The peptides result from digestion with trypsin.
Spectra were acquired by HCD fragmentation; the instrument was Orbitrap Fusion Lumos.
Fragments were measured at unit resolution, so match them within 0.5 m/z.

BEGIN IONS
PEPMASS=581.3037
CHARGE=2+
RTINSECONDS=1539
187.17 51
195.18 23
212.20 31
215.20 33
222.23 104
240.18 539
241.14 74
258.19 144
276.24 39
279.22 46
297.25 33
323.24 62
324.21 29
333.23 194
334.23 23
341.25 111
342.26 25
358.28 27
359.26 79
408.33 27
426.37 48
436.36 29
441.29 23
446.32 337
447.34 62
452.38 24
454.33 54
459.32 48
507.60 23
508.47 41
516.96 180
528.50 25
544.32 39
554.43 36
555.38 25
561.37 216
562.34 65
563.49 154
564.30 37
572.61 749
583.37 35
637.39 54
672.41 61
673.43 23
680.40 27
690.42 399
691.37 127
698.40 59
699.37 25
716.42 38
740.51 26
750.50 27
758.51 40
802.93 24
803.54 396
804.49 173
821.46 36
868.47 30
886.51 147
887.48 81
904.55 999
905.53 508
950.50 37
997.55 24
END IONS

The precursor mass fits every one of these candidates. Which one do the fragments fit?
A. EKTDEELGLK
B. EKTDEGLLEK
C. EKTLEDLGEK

Best fit: C
Series b and y, matched ions: 7 for A, 9 for B and 15 for C.

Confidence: 0.99
Annotated peaks:
| m/z | ion |
|---|---|
| 276.24 | y2 |
| 333.23 | y3 |
| 446.32 | y4 |
| 561.37 | y5 |
| 690.42 | y6 |
| 803.54 | y7 |
| 904.55 | y8 |
| 516.96 | y9 2+ |
| 258.19 | b2 |
| 359.26 | b3 |
| 716.42 | b6 |
| 886.51 | b8 |
| 544.32 | y5-NH3 |
| 672.41 | y6-H2O |
| 240.18 | b2-H2O |
| 341.25 | b3-H2O |
| 454.33 | b4-H2O |
| 583.37 | b5-H2O |
| 698.40 | b6-H2O |
| 868.47 | b8-H2O |
| 997.55 | b9-H2O |
| 572.61 | precursor-H2O 2+ |
| 447.34 | y4 M+1 |
| 562.34 | y5 M+1 |
| 691.37 | y6 M+1 |
| 804.49 | y7 M+1 |
| 905.53 | y8 M+1 |